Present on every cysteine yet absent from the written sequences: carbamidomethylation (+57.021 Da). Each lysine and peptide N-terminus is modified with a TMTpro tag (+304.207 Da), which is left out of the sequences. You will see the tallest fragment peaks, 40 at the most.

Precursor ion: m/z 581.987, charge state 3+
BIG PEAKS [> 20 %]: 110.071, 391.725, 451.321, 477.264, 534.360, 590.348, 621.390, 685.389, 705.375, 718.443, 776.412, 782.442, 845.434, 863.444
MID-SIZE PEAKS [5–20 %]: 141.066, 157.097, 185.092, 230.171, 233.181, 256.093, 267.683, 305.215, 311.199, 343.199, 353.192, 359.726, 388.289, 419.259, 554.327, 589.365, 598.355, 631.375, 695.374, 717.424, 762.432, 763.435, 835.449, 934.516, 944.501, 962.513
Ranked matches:
#1 GDLDASVPSM(ox)K [confident]
Modified residues: oxidation on M10
Calculated mass: 1742.9370 Da
Share of listed intensity explained: 85%
Cleavages seen: 9 of 10
Fragment assignments:
- b6-H2O, 845.434
- b4, 705.375
- y4-CH4SO, 718.443
- b6, 863.444
- y4^2+, 391.725
- b2, 477.264
- y1, 451.321
- y4, 782.442
- b3, 590.348
- b5, 776.412
- y3-CH4SO, 621.390
- y3, 685.389
- y2-CH4SO, 534.360
- y2, 598.355
- internal PS-CO, 157.097
- y4-CH4SO^2+, 359.726
- a6, 835.449
- internal PS, 185.092
- intact tag, 305.215
- y3-CH4SO^2+, 311.199
- y3^2+, 343.199
- b7-H2O, 944.501
- a7, 934.516
- b7, 962.513

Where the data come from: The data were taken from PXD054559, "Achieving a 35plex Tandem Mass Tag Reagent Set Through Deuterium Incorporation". The sample was sourced from Homo sapiens. Experimental condition: material: cells. The digesting enzyme was trypsin. Fragmented by HCD.